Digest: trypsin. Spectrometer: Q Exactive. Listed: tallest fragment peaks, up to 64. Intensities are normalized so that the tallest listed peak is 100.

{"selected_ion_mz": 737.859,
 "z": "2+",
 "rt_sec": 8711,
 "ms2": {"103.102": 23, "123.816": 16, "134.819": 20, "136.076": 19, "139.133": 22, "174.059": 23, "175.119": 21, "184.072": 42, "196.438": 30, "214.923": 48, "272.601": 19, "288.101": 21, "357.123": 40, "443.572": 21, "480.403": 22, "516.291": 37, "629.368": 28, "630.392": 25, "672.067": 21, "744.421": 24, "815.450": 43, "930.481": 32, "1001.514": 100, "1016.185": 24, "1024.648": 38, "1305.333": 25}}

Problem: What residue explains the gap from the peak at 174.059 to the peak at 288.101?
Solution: The difference is 114.042, which corresponds to asparagine (N), residue mass 114.043.

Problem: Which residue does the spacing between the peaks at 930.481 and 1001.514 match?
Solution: The gap equals 71.033 and corresponds to alanine (A), which has a residue mass of 71.037.

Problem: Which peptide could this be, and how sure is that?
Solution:
1. [Acetyl]-MNSVADWLVQNR | very strong

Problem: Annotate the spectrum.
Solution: 175.119 is y1 | 516.291 is y4 | 629.368 is y5 | 815.450 is y6 | 930.481 is y7 | 1001.514 is y8 | 174.059 is b1 | 288.101 is b2 | 357.123 is b3-18

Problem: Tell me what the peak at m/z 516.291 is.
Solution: m/z 516.291: y4, the last 4 residues (VQNR), charge 1+.

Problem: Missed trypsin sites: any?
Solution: None present.